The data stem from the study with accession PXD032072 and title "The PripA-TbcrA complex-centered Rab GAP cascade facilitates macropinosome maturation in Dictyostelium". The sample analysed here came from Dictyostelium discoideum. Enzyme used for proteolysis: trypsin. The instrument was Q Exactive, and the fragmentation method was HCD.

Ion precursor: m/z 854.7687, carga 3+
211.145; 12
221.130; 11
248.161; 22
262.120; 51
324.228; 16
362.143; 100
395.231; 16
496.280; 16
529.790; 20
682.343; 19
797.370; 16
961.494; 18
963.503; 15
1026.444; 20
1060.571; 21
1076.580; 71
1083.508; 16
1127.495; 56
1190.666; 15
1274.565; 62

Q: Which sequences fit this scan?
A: FNIDKFPTLLVFTNDDGETFTK
Confidence: 99%
Close rivals: n/a

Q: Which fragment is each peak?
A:
- 248.161: y2
- 395.231: y3
- 496.280: y4
- 682.343: y6
- 797.370: y7
- 1026.444: y9
- 1127.495: y10
- 1274.565: y11
- 262.120: b2
- 963.503: b8
- 1076.580: b9
- 529.790: b9-H2O++